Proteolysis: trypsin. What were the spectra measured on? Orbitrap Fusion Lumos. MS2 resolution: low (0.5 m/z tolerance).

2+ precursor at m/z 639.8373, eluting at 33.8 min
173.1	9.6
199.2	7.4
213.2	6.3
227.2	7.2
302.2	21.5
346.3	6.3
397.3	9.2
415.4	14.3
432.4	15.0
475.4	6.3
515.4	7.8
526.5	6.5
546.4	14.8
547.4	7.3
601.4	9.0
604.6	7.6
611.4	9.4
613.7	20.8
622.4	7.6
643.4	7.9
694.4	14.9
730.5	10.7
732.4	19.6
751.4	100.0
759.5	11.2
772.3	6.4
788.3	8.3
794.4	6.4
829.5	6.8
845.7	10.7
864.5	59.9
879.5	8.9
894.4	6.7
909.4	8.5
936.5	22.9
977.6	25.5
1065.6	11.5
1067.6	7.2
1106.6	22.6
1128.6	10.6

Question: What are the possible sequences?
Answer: TAELLGFDGTVR - high

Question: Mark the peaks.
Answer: 751.4 [y7], 864.5 [y8], 977.6 [y9], 1106.6 [y10], 302.2 [b3], 732.4 [b7], 432.4 [y4], 694.4 [y6], 415.4 [b4], 173.1 [b2], 397.3 [b4-H2O], 547.4 [y5], 829.5 [b8-H2O]

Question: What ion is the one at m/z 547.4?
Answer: m/z 547.4 is due to y5, that is, the last 5 residues (DGTVR), charge 1+.

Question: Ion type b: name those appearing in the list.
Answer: b2, b3, b4 and b7.

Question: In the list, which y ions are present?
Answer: y4, y5, y6, y7, y8, y9 and y10.